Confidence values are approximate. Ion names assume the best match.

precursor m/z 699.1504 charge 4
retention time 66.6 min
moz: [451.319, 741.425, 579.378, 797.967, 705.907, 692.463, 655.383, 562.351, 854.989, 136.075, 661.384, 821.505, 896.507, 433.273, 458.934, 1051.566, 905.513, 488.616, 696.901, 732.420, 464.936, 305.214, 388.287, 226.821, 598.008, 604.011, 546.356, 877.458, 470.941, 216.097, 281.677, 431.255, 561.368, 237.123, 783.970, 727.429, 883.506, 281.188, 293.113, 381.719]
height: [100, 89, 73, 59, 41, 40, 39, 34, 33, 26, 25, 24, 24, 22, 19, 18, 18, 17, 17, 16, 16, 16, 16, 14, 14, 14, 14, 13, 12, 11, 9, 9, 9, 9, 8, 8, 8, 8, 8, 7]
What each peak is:
- y1 +K(tmtpro), 451.319
- y2 +Q, 579.378
- y3 +L, 692.463
- y4 +E, 821.505
- b1 +(tmtpro)-Q, 433.273
- b2 +L, 546.356
- b3 +D, 661.384
- b5 +TD, 877.458
- b6 2+ +K(tmtpro), 655.383
- b7 2+ +T, 705.907
- b8 2+ +A, 741.425
- b9 2+ +L, 797.967
- b10 2+ +N, 854.989
- b11 2+ +T, 905.513
- b13 2+ +YE, 1051.566
- y2-H2O, 561.368
- y2-NH3, 562.351
- y2-NH3 2+, 281.677
- b7-H2O 2+, 696.901
- b8-H2O 2+, 732.420
- b11-H2O 2+, 896.507
- int. NT, 216.097
- int. YE, 293.113
- Imm-Y, 136.075
- cleaved tag, 305.214
Shortlist:
#1 (tmtpro)-QLDTDK(tmtpro)TALNTYELQK(tmtpro)	secure
Mods: a TMTpro tag on the N-terminus, a TMTpro tag on K6 and a TMTpro tag on K16; Calculated monoisotopic mass: 2792.5742 Da; Cleavages seen: 14 of 15; Source protein: Uncharacterized protein (Bd2212, Q6ML11); Location: 639-654; Taxon: Bdellovibrio bacteriovorus; Order not fixed by the main ion series: T4-D5

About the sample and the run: The sample comes from Bdellovibrio bacteriovorus HD100. Cell pellets boiled in SDS/DTT, SP3 cleanup, trypsin digestion, TMTpro 18-plex labelling with pooled reference, high-pH reversed-phase prefractionation into 9 pools, nano-LC C18 DDA on Orbitrap with HCD. Digest: trypsin. What were the spectra measured on? Orbitrap Fusion Lumos.